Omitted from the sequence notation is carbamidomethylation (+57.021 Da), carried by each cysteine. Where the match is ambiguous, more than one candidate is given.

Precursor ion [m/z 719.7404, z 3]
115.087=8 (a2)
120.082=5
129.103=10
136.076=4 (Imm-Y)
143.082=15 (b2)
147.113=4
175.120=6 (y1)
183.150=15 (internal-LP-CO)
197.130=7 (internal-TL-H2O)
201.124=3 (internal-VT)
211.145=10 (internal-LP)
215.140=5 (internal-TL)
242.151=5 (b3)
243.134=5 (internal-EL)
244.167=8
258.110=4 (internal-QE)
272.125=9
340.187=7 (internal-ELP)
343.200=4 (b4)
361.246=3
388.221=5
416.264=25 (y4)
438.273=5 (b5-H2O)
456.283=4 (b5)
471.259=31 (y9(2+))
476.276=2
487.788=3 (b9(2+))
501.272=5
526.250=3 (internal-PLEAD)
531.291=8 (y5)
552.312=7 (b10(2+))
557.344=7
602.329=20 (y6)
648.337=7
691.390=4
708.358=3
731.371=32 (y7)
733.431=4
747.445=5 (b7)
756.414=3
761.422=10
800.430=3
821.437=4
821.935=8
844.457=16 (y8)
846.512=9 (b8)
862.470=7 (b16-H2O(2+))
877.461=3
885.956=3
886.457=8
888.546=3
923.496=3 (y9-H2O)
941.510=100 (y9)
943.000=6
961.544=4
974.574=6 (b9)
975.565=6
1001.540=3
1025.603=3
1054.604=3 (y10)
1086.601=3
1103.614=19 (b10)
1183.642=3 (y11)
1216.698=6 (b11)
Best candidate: AAVTLKYVQELPLEADGALR
Assignment confidence: very strong, 99%
PTMs: none
Molecular formula: C97H161N25O30
Theoretical neutral mass: 2156.1841 Da
Explained intensity: 74%
Neutral mass: 2156.199 Da
Order not shown by the fragments: K6-Y7, G17-L19

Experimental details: The material is from Homo sapiens. Proteolysis: trypsin. Fragmentation | HCD.